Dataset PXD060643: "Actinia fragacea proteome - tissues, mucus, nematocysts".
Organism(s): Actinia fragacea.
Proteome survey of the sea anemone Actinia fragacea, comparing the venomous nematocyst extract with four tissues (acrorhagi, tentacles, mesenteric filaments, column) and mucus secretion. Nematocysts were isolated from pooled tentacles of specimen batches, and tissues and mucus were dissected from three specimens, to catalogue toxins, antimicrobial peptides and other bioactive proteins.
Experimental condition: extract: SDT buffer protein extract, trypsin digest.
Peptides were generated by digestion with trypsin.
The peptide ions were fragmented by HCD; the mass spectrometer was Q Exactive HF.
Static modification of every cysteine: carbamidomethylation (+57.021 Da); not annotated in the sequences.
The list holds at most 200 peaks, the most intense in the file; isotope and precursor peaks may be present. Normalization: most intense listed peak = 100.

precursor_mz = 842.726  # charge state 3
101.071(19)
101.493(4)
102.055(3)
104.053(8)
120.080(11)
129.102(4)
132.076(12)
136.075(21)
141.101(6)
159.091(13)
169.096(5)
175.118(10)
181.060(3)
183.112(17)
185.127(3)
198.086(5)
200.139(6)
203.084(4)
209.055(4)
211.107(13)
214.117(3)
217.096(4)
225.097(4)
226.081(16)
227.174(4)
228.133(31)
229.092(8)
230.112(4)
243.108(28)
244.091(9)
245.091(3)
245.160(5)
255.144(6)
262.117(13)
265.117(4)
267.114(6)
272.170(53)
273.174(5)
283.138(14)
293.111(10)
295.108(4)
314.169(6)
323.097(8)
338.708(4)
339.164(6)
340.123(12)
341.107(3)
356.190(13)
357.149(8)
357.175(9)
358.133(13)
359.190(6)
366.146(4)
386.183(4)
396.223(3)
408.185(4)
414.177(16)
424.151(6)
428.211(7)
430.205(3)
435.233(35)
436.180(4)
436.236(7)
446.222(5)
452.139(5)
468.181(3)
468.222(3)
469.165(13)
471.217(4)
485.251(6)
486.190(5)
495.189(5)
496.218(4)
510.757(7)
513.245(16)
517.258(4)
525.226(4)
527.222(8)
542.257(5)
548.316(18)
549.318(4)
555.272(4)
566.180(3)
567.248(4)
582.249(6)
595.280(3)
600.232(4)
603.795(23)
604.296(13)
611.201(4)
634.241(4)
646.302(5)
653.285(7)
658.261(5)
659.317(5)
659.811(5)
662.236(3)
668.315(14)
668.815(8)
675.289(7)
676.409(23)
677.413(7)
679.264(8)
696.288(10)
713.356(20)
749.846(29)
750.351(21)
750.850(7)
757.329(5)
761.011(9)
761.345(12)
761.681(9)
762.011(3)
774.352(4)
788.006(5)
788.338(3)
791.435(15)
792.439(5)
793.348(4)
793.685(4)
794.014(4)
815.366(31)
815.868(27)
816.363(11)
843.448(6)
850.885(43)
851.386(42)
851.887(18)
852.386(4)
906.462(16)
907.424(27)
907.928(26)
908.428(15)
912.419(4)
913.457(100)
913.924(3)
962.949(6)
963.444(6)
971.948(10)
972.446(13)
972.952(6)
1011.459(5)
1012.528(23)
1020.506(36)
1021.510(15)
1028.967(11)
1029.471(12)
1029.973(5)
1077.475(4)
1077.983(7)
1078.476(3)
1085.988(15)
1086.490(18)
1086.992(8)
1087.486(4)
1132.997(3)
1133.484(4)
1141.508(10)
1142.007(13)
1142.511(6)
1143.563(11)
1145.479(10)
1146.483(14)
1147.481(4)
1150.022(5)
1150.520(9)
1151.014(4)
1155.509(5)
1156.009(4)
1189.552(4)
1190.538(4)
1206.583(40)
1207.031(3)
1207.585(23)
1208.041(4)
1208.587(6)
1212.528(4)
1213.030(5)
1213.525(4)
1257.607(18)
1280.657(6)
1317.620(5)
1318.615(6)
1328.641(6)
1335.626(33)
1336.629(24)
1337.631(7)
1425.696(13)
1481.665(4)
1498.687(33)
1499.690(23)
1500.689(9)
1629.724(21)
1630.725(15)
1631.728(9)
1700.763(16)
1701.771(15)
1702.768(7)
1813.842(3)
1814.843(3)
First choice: INQNNELAMYEWNDDKLYPR, secure
Modifications: none
Molecular formula: C111H164N30O36S
Matched intensity: 69%
Backbone bonds with an ion: 19 of 19
From protein: Chitinase-3-like protein 1 (LOC116288313, A0A6P8H3L0)
Location: 58-77
Measured neutral mass: 2525.156 Da
What each peak is: 101.071 -> imm. Q, 102.055 -> imm. E, 104.053 -> imm. M, 136.075 -> imm. Y, 159.091 -> imm. W, 175.118 -> y1+, 185.127 -> LA internal, 200.139 -> a2+, 203.084 -> AM internal, 211.107 -> b2-NH3+, 226.081 -> NE-H2O internal, 228.133 -> b2+, 229.092 -> NN internal, 243.108 -> NQ internal, 244.091 -> NE internal, 255.144 -> y2-NH3+, 265.117 -> YE-CO internal, 267.114 -> MY-CO internal, 272.170 -> y2+, 273.174 -> y2+ isotope, 293.111 -> YE internal, 295.108 -> MY internal, 314.169 -> ELA internal, 338.708 -> y5++, 339.164 -> b3-NH3+, 340.123 -> NNE-H2O internal, 356.190 -> b3+, 357.149 -> NQN internal, 357.175 -> NEL internal, 358.133 -> NNE internal, 366.146 -> AMY internal, 396.223 -> y6++, 424.151 -> MYE internal, 428.211 -> NELA internal, 435.233 -> y3+, 436.236 -> y3+ isotope, 471.217 -> NNEL internal, 486.190 -> QNNE internal, 495.189 -> AMYE internal, 510.757 -> y8++, 548.316 -> y4+, 549.318 -> y4+ isotope, 567.248 -> b5-NH3+, 595.280 -> y9-NH3++, 603.795 -> y9++, 604.296 -> y9++ isotope, 659.317 -> y10-H2O++, 668.315 -> y10++, 668.815 -> y10++ isotope, 676.409 -> y5+, 677.413 -> y5+ isotope, 696.288 -> b6-NH3+, 749.846 -> y11++, 750.351 -> y11++ isotope, 750.850 -> y11++ 2nd isotope, 791.435 -> y6+, 792.439 -> y6+ isotope, 815.366 -> y12++, 815.868 -> y12++ isotope, 816.363 -> y12++ 2nd isotope, 850.885 -> y13++, 851.386 -> y13++ isotope, 851.887 -> y13++ 2nd isotope, 852.386 -> y13++ 3rd isotope, 906.462 -> y7+, 907.424 -> y14++, 907.928 -> y14++ isotope, 908.428 -> y14++ 2nd isotope, 962.949 -> y15-H2O++, 963.444 -> y15-H2O++ isotope, 971.948 -> y15++, 972.446 -> y15++ isotope, 972.952 -> y15++ 2nd isotope, 1011.459 -> b9-NH3+, 1020.506 -> y8+, 1021.510 -> y8+ isotope, 1028.967 -> y16++, 1029.471 -> y16++ isotope, 1029.973 -> y16++ 2nd isotope, 1077.475 -> y17-NH3++, 1077.983 -> y17-NH3++ isotope, 1078.476 -> y17-NH3++ 2nd isotope, 1085.988 -> y17++, 1086.490 -> y17++ isotope, 1086.992 -> y17++ 2nd isotope, 1087.486 -> y17++ 3rd isotope, 1141.508 -> y18-NH3++, 1142.007 -> y18-NH3++ isotope, 1142.511 -> y18-NH3++ 2nd isotope, 1150.022 -> y18++, 1150.520 -> y18++ isotope, 1151.014 -> y18++ 2nd isotope, 1189.552 -> y9-NH3+, 1206.583 -> y9+, 1207.031 -> y19++, 1207.585 -> y9+ isotope, 1208.587 -> y9+ 2nd isotope, 1317.620 -> y10-H2O+, 1318.615 -> y10-H2O+ isotope, 1335.626 -> y10+, 1336.629 -> y10+ isotope, 1337.631 -> y10+ 2nd isotope, 1481.665 -> y11-NH3+, 1498.687 -> y11+, 1499.690 -> y11+ isotope, 1500.689 -> y11+ 2nd isotope, 1629.724 -> y12+, 1630.725 -> y12+ isotope, 1631.728 -> y12+ 2nd isotope, 1700.763 -> y13+, 1701.771 -> y13+ isotope, 1702.768 -> y13+ 2nd isotope, 1813.842 -> y14+, 1814.843 -> y14+ isotope